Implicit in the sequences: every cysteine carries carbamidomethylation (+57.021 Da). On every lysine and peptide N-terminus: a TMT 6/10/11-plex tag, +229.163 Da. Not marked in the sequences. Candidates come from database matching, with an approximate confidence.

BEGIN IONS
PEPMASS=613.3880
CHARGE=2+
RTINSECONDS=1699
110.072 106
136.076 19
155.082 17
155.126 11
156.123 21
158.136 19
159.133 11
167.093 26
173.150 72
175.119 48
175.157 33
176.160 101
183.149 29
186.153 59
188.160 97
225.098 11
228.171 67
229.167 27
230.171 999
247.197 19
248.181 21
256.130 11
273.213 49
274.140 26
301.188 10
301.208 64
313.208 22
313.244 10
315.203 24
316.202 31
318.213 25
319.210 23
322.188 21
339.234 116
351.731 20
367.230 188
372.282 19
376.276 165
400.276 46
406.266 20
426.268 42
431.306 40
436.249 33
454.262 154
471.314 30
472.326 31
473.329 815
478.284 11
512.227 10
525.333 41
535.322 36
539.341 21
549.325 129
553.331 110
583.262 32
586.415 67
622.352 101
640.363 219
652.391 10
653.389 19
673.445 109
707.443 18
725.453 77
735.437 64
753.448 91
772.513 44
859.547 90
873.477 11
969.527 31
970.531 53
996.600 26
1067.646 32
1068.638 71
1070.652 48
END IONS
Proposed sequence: HSVSLPK
Probability correct: 99%
Next best: none
PTMs: only the fixed ones; Formula: C50[13C]8H98N12[15N]2O14; Precursor error: +1.5 ppm; Explained intensity: 68%; Source protein: MICOS complex subunit Mic27 (Apool, Q78IK4); Protein's organism: Mus musculus; Order not fixed by the main ion series: none
Annotation: 376.276 -> y(1); 473.329 -> y(2); 586.415 -> y(3); 673.445 -> y(4); 772.513 -> y(5); 859.547 -> y(6); 367.230 -> b(1); 454.262 -> b(2); 553.331 -> b(3); 640.363 -> b(4); 753.448 -> b(5); 436.249 -> b(2)-H2O; 535.322 -> b(3)-H2O; 622.352 -> b(4)-H2O; 735.437 -> b(5)-H2O; 339.234 -> a(1); 426.268 -> a(2); 525.333 -> a(3); 725.453 -> a(5); 256.130 -> internal-SVS-H2O; 274.140 -> internal-SVS; 110.072 -> imm. H; 230.171 -> tag ion

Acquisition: Taxon: Mus musculus. Experimental condition: material: skeletal muscle. Protease: trypsin. The instrument was Q Exactive HF.